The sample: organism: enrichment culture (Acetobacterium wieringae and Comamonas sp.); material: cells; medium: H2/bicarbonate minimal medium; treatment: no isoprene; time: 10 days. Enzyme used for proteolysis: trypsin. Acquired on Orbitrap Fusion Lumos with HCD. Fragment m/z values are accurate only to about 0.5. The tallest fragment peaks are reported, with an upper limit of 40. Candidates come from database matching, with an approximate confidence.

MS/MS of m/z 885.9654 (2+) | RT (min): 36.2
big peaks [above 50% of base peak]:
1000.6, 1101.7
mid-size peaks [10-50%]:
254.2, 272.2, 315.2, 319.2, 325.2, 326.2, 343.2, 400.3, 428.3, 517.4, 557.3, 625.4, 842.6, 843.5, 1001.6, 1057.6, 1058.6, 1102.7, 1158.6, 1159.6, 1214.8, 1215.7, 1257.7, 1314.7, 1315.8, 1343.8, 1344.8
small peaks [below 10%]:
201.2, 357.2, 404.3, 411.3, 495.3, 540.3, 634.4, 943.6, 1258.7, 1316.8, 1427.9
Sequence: AENLEITPVAVVTDSGR - 99%
Modified residues: none; Molecular formula: C75H127N21O28; Monoisotopic mass: 1769.9159 Da; Precursor mass error: +0.2 ppm; Share of listed intensity explained: 55%; Bond coverage: 8 of 16; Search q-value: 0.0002; Order not shown by the fragments: A1-E2, P8-V11, V12-D14, S15-R17
Fragment assignments: y3 at 319.2 | y6 at 634.4 | y10 at 1000.6 | y11 at 1101.7 | y12 at 1214.8 | y13 at 1343.8 | b2 at 201.2 | b3 at 315.2 | b4 at 428.3 | b5 at 557.3 | y5-H2O at 517.4 | b4-NH3 at 411.3 | b5-NH3 at 540.3 | a4 at 400.3 | y10 iso1 at 1001.6 | y11 iso1 at 1102.7 | y12 iso1 at 1215.7 | y13 iso1 at 1344.8